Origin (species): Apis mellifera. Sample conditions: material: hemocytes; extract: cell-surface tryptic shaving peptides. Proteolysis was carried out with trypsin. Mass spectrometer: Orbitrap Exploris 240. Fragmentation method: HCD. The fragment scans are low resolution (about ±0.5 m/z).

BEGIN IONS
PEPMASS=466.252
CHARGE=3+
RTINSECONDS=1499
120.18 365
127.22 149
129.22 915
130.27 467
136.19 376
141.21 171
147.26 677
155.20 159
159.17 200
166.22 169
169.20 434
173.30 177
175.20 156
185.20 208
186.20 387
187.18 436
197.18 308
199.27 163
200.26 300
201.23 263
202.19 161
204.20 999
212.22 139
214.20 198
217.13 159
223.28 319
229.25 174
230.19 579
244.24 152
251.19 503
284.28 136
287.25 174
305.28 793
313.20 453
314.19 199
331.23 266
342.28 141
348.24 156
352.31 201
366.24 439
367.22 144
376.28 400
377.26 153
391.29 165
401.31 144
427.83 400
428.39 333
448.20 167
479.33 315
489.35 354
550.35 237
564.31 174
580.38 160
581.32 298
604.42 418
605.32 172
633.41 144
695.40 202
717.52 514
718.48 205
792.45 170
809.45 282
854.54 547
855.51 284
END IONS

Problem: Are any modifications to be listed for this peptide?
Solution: No.

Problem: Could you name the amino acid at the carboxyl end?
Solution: That is lysine (K).

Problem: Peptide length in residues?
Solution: Peptide length = 13 residues.

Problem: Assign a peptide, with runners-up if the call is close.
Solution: VNDTIHLDIATGK
How sure: high, 99%
Could also be: none

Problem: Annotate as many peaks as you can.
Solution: 204.20: y(2), 129.22: y(1)-18, 305.28: y(3), 147.26: y(1), 854.54: y(8), 717.52: y(7), 604.42: y(6), 376.28: y(4), 427.83: y(8)^2, 186.20: a(2) or y(2)-18, 489.35: y(5), 197.18: b(2)-17, 855.51: y(8) isotope, 718.48: y(7) isotope, 214.20: b(2), 287.25: y(3)-18, 605.32: y(6) isotope